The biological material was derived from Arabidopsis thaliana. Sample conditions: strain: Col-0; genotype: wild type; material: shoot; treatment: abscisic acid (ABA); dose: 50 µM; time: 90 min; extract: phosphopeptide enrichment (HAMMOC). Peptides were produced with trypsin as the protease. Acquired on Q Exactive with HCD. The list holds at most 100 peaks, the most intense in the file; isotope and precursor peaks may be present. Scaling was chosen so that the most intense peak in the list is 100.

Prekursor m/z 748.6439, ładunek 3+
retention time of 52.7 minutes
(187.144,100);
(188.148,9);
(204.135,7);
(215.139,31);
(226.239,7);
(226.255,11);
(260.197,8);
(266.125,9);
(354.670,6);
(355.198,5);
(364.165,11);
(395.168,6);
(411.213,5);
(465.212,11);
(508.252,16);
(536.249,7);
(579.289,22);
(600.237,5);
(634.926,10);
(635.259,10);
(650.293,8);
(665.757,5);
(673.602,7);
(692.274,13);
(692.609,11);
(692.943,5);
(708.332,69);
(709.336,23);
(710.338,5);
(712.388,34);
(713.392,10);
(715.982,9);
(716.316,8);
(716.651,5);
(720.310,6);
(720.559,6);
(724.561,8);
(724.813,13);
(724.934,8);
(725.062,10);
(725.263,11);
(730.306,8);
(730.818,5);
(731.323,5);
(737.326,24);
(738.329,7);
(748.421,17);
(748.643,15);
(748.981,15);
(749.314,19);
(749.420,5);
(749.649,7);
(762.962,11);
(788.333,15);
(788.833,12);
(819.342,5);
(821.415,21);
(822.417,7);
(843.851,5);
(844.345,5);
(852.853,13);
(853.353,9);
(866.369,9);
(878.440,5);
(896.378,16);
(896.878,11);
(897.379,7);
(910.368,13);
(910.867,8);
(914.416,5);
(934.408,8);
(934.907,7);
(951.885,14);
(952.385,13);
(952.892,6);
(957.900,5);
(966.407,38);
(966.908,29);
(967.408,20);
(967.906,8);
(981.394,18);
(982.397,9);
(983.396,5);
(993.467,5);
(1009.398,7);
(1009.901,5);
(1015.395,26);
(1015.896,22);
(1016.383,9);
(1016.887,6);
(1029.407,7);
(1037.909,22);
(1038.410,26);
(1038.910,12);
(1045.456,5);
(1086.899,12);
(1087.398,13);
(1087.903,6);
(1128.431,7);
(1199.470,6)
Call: TIAS[Phospho]PGHGIMAM[Oxidation]DESNATC[Carbamidomethyl]GK (prob. 99%)
Theoretical neutral mass: 2242.9058 Da; Precursor error: +1.8 ppm; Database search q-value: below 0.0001; Measured neutral mass: 2242.910 Da; Order not fixed by the main ion series: T1-I2, A3-S4, P5-G6, H7-I9, G20-K21
Fragment ions:
187.14 a2
188.15 a2 isotope
204.14 y2
215.14 b2
355.20 b4-H3PO4
364.17 y3
465.21 y4
536.25 y5
600.24 y11(2+)
650.29 y6
665.76 y12(2+)
715.98 parent-H3PO4(3+)
716.32 parent-H3PO4(3+) isotope
716.65 parent-H3PO4(3+) 2nd isotope
737.33 y7
738.33 y7 isotope
748.64 parent(3+)
748.98 parent(3+) isotope
749.31 parent(3+) 2nd isotope
749.65 parent(3+) 3rd isotope
819.34 y15(2+)
866.37 y8
896.38 y17(2+)
896.88 y17(2+) isotope
897.38 y17(2+) 2nd isotope
914.42 b9
966.41 y19-H3PO4(2+)
966.91 y19-H3PO4(2+) isotope
967.41 y19-H3PO4(2+) 2nd isotope
967.91 y19-H3PO4(2+) 3rd isotope
981.39 y9
982.40 y9 isotope
983.40 y19-CH4SO(2+)
1015.40 y19(2+)
1015.90 y19(2+) isotope
1045.46 b10
1128.43 y10
1199.47 y11